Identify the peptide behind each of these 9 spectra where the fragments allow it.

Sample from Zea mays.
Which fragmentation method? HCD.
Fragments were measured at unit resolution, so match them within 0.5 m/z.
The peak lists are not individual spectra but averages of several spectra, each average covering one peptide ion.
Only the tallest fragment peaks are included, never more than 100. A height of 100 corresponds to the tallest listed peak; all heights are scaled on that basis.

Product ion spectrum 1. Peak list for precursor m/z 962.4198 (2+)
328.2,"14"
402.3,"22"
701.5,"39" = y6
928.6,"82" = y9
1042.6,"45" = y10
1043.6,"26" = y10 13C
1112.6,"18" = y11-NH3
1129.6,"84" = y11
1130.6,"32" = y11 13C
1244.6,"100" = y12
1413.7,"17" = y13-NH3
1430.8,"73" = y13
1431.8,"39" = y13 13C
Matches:
* M(ox)SAGMWDSNGVANDPSLR	45%
* MSAGM(ox)WDSNGVANDPSLR	45%

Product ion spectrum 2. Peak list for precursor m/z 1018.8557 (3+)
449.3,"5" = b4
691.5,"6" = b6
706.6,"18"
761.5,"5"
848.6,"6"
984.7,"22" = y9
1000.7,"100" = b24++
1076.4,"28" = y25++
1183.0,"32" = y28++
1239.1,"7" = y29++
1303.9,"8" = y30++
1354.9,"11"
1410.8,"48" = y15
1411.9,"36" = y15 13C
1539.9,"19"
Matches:
* M(ox)TVTQ(deam)LAAAGSAGGPSVGAPGSGGAPVADVSLRK	60%
* another sequence or form	40%

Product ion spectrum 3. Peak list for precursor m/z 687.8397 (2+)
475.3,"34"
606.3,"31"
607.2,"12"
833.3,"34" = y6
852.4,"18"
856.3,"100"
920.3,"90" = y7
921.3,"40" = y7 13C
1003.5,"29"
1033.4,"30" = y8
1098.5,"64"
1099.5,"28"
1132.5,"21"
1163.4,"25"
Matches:
* LVEISYYNM(ox)AR	90%
PTMs: oxidation on M9

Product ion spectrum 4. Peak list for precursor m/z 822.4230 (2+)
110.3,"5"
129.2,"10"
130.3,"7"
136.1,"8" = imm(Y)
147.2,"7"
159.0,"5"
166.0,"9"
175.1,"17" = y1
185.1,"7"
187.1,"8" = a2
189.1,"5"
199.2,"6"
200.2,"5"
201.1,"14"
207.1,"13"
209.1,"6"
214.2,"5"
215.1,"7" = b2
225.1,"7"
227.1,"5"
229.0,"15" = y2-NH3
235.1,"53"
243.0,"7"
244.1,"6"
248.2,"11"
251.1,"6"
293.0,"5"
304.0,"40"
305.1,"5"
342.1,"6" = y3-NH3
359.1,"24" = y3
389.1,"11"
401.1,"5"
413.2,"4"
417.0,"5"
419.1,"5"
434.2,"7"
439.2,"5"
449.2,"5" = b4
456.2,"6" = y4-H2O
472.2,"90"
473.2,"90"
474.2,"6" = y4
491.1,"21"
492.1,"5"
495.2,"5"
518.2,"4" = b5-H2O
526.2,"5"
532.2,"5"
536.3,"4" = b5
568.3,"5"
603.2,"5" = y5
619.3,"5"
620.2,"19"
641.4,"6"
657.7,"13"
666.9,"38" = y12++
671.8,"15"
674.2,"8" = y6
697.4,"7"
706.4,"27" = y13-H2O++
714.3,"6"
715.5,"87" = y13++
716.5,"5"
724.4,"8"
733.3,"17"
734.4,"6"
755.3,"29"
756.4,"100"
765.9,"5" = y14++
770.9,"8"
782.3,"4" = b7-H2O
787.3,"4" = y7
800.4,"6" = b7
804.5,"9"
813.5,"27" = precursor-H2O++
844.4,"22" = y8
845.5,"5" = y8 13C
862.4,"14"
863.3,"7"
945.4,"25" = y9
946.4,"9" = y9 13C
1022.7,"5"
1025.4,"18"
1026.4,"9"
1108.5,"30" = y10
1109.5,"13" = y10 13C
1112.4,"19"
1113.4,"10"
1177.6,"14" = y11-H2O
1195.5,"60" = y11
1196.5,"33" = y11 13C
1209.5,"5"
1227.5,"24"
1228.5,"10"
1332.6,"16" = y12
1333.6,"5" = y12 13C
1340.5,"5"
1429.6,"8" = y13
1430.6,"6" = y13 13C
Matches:
* LTPHSYTGLAEDLAR	99%
PTMs: none

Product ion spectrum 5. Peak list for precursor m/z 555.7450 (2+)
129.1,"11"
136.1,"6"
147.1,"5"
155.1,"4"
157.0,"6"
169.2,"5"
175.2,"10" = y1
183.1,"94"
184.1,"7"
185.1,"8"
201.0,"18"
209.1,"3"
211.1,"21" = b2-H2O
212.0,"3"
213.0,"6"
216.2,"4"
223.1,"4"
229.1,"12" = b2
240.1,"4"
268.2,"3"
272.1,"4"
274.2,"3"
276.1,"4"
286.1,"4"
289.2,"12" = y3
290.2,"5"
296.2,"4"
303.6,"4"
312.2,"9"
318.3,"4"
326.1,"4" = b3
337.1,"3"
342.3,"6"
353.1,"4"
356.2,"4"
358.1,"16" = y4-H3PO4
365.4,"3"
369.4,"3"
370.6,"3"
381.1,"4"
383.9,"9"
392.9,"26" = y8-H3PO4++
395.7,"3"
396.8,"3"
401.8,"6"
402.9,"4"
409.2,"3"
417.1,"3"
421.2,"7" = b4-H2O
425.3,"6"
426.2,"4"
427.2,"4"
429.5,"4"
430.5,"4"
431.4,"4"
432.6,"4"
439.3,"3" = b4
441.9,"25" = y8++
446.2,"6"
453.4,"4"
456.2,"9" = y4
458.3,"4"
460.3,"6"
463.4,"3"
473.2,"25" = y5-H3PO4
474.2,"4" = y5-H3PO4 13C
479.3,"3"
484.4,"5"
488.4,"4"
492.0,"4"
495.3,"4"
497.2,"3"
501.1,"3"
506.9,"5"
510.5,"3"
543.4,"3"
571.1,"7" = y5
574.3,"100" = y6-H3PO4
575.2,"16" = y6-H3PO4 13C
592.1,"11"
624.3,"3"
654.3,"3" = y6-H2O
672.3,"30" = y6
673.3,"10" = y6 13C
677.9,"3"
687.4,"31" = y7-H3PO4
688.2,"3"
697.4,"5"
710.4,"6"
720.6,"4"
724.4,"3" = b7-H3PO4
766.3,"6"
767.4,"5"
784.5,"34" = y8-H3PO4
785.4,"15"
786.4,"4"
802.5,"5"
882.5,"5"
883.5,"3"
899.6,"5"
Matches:
* LDPITDS(ph)GGR	99%
PTMs: phosphorylation on S7

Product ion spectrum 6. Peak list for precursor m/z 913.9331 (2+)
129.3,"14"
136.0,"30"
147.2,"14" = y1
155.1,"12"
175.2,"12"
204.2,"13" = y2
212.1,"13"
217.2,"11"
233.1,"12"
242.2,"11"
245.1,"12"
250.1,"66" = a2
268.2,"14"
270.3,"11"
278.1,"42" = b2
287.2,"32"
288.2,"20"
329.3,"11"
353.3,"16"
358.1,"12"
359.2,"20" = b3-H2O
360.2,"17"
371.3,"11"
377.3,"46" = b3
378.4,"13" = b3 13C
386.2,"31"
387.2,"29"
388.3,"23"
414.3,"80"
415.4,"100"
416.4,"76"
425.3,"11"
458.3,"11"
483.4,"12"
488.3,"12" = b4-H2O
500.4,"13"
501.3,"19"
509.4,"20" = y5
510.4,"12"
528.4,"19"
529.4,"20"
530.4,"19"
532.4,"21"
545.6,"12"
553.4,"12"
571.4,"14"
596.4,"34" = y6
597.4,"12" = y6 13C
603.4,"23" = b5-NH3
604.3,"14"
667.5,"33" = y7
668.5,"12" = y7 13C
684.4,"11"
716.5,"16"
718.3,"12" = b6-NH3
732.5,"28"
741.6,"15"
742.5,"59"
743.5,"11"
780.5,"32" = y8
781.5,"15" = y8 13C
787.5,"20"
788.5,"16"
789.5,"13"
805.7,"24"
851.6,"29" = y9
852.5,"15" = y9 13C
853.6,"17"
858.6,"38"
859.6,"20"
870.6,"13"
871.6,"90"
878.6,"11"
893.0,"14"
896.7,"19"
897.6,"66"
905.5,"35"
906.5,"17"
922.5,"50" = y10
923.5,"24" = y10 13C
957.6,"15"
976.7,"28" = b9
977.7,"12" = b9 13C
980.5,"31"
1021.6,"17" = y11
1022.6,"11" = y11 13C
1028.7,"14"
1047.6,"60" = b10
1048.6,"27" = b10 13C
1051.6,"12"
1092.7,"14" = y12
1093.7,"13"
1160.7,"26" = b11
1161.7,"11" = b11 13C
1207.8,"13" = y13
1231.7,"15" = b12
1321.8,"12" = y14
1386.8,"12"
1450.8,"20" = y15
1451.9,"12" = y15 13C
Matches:
* NYVENDAVAALASGTM(ox)GK	99%
PTMs: oxidation on M16

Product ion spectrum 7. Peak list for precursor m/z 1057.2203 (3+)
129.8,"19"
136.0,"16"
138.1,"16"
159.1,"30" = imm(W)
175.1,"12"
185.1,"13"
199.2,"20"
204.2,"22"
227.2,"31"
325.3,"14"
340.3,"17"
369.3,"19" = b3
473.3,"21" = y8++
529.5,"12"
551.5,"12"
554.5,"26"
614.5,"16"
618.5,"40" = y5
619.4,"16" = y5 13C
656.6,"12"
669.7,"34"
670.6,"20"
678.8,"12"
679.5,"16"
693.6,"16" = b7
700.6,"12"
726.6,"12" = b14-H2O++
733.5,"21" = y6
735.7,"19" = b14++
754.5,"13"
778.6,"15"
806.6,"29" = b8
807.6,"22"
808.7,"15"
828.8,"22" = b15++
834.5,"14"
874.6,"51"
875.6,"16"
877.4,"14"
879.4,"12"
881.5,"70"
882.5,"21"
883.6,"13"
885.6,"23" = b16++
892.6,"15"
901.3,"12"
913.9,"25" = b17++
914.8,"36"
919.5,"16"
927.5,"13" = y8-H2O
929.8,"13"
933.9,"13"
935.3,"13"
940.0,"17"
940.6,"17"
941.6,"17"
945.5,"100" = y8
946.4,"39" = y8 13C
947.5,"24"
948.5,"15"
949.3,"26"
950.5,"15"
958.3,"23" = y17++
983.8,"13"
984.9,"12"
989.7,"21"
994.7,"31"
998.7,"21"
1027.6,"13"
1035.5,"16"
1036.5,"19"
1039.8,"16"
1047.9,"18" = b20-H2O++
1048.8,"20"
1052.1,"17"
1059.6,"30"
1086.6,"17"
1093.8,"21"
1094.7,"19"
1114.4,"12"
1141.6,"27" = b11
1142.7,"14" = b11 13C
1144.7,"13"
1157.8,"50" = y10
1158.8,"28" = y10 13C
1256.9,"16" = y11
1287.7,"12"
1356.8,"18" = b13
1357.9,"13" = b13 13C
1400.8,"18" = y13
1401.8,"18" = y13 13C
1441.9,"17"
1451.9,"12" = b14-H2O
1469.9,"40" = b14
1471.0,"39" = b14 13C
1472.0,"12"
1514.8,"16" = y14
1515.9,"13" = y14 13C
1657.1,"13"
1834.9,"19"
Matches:
* LVRPGGLIGYDNTLWNGSVVLPDDAPM(ox)RK	99%
PTMs: oxidation on M27 | Protein's organism: Zea mays

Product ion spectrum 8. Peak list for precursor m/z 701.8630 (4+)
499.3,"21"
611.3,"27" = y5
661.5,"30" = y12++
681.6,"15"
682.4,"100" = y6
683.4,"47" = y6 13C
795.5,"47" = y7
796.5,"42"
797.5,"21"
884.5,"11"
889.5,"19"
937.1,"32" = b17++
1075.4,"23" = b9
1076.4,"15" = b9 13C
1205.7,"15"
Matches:
* M(ox)IGTHFEENHVATGFANHLAIPILR	90%
PTMs: oxidation on M1

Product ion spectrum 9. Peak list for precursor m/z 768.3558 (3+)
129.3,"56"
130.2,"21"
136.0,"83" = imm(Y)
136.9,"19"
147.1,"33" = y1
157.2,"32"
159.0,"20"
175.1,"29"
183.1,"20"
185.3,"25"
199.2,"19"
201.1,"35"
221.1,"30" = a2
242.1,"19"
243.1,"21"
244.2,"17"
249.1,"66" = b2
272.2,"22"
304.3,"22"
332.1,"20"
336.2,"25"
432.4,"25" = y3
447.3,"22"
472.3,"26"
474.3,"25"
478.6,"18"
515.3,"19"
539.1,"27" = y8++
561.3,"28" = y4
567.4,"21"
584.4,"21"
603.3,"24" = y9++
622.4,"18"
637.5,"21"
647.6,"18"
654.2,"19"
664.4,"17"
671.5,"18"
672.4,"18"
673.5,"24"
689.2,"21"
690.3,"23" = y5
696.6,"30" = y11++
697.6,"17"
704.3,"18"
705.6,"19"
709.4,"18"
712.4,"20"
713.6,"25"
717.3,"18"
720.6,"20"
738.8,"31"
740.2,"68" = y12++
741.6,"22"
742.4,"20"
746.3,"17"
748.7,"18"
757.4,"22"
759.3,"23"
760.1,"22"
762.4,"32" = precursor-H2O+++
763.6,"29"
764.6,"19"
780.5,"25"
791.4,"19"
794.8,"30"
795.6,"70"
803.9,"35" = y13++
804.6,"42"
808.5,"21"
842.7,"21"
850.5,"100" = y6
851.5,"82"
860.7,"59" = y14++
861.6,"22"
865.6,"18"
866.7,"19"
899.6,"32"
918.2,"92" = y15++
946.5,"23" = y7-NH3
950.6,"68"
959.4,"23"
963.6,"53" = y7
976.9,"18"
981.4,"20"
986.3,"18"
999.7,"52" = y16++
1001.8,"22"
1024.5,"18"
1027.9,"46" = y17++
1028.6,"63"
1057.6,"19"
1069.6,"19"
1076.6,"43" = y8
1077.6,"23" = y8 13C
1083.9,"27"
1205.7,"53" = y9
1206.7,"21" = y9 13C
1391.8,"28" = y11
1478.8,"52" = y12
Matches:
* M(ox)TGYDIQSSVELLC(cam)EEREK	99%
PTMs: oxidation on M1 and carbamidomethylation on C14